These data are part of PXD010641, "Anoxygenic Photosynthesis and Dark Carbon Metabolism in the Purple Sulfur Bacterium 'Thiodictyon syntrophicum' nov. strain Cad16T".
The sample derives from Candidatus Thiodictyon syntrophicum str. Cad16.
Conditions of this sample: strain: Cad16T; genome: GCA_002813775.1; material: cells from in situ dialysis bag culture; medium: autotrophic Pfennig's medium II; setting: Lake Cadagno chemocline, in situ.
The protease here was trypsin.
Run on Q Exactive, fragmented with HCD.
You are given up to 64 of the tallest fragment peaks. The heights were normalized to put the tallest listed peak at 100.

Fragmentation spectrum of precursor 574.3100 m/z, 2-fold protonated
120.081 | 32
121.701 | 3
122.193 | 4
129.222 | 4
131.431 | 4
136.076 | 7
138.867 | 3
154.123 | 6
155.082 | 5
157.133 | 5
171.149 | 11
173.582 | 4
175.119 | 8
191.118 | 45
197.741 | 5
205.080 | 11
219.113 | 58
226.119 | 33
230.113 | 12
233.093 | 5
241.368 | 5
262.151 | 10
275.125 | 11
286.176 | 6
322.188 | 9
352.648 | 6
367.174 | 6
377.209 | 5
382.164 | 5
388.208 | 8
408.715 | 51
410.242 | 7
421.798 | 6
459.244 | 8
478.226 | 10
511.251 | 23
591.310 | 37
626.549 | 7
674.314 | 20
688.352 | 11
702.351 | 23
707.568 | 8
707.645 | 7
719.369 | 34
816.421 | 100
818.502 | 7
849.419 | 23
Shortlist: {"AFLPQISESR": 0.99}
Mass error: +1.8 ppm | Intensity explained: 58% | Bond coverage: 7 of 9 | From protein: UDP-N-acetylglucosamine 2-epimerase (Non-hydrolyzing) (THSYN_28790, A0A2K8UG42) | Position in protein: 176-185 | Neutral mass: 1146.605 Da | Order not shown by the fragments: A1-F2, S7-E8
Fragment assignments: Imm-F at 120.081 | y1 at 175.119 | a2 at 191.118 | b2 at 219.113 | int PQ at 226.119 | y2 at 262.151 | y7(2+) at 408.715 | y4 at 478.226 | y5 at 591.310 | y6 at 719.369 | y7 at 816.421